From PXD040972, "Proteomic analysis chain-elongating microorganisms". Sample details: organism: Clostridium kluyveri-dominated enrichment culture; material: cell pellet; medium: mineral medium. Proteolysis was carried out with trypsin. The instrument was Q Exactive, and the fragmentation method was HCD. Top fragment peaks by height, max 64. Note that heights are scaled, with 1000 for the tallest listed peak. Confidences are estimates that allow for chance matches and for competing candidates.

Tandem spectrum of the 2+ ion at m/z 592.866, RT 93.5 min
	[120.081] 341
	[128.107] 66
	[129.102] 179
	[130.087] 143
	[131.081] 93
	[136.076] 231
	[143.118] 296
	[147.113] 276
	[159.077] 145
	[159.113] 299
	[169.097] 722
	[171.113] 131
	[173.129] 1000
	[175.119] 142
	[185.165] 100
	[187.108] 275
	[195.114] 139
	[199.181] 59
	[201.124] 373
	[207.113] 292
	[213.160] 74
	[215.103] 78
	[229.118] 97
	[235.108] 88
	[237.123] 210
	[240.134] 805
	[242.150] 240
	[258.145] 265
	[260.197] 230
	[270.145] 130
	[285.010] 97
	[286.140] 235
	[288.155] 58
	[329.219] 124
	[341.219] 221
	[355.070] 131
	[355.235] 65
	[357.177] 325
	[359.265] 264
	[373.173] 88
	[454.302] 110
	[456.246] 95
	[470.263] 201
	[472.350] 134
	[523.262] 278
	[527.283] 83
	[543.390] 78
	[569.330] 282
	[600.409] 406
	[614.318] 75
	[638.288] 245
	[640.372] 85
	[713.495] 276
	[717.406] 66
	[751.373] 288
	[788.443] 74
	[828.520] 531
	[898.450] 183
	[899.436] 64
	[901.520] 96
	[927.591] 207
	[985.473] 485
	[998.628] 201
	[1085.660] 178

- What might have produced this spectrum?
  VSAVDLGAIVIK (very strong)

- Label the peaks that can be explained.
  129.102 is y1-H2O+, 130.087 is y1-NH3+, 147.113 is y1+, 159.113 is a2+, 169.097 is b2-H2O+, 187.108 is b2+, 240.134 is b3-H2O+, 242.150 is int(LGA), 258.145 is b3+, 260.197 is y2+, 286.140 is int(AVD), 341.219 is int(GAIV), 355.235 is int(LGAI), 357.177 is int(DLGA), 359.265 is y3+, 373.173 is int(SAVD), 472.350 is y4+, 543.390 is y5+, 600.409 is y6+, 713.495 is y7+, 828.520 is y8+, 927.591 is y9+, 998.628 is y10+, 1085.660 is y11+

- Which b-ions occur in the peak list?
  b2 and b3.